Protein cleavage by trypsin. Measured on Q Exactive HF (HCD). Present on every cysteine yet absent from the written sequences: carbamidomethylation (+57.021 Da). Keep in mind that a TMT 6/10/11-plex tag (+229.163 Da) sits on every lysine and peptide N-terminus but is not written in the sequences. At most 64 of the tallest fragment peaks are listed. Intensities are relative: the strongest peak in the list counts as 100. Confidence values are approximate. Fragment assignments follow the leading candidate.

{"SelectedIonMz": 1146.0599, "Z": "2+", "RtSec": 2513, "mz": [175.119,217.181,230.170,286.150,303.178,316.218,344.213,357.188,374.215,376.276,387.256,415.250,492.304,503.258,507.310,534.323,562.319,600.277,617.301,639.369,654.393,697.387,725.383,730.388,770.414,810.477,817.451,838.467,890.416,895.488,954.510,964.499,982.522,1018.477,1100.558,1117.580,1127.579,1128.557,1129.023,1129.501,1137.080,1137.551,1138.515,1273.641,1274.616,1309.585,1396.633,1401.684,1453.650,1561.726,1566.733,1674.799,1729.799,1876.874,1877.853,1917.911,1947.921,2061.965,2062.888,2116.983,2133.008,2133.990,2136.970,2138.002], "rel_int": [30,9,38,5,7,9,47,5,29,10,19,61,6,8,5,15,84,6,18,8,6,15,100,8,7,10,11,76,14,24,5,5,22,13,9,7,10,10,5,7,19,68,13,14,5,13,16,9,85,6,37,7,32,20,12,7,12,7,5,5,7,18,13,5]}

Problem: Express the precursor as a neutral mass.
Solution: Neutral mass = 2 × (m/z − 1.00728) = 2290.105 Da.

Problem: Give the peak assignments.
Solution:
m/z 175.119: y1
m/z 230.170: intact tag
m/z 286.150: y2-17
m/z 303.178: y2
m/z 316.218: a1
m/z 344.213: b1
m/z 357.188: y3-17
m/z 374.215: y3
m/z 387.256: a2
m/z 415.250: b2
m/z 503.258: y4
m/z 534.323: a3
m/z 562.319: b3
m/z 600.277: y5-17
m/z 617.301: y5
m/z 697.387: a4
m/z 725.383: b4
m/z 730.388: y6
m/z 810.477: a5
m/z 838.467: b5
m/z 890.416: y7
m/z 895.488: b6
m/z 982.522: b7
m/z 1018.477: y8
m/z 1127.579: b8-18
m/z 1128.557: b8-17
m/z 1129.501: y9-17
m/z 1137.551: p-17^2
m/z 1273.641: b9
m/z 1309.585: y10
m/z 1396.633: y11
m/z 1453.650: y12
m/z 1561.726: b11
m/z 1566.733: y13
m/z 1729.799: y14
m/z 1876.874: y15
m/z 1917.911: b14
m/z 1947.921: y16
m/z 2116.983: b16

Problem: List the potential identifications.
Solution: NAFYIGSYQQCINEAQR, 0.99

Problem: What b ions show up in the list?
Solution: b1, b2, b3, b4, b5, b6, b7, b9, b11, b14 and b16.